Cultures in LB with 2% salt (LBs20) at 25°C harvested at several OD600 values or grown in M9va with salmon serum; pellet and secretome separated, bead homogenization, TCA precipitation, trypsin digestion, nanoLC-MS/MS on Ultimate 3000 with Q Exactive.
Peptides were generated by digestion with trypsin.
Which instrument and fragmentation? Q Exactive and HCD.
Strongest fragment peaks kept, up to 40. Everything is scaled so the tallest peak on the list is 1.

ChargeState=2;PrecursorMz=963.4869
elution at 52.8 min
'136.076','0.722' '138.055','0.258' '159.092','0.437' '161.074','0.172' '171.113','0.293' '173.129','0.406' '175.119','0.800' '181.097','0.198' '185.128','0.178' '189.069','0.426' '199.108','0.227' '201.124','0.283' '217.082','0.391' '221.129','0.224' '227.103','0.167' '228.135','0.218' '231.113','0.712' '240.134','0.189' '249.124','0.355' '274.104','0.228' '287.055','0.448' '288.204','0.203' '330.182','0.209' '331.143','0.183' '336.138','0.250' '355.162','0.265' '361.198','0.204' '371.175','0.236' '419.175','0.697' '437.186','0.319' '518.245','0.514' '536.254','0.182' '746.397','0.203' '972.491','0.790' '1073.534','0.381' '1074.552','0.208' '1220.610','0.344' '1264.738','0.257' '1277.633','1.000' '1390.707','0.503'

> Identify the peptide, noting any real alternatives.
GMFTVLGFTPEQMAQLR (very strong, 99%)

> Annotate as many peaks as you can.
y1 at 175.119 | y2 at 288.204 | y6 at 746.397 | y8 at 972.491 | y9 at 1073.534 | y10 at 1220.610 | y11 at 1277.633 | y12 at 1390.707 | b2 at 189.069 | b3 at 336.138 | b4 at 437.186 | b5 at 536.254 | b4-H2O at 419.175 | b5-H2O at 518.245 | a2 at 161.074 | internal LG at 171.113 | internal TV-CO at 173.129 | internal TP-H2O at 181.097 | internal TP at 199.108 | internal TV at 201.124 | internal FT-CO at 221.129 | internal PE at 227.103 | internal FT-H2O at 231.113 | internal FT at 249.124 | internal QMA at 331.143 | internal PEQ at 355.162

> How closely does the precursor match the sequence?
Calculated m/z: 963.4842; error: +2.8 ppm.

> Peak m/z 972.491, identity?
m/z 972.491 is due to y8, that is, the last 8 residues (PEQMAQLR), charge 1+.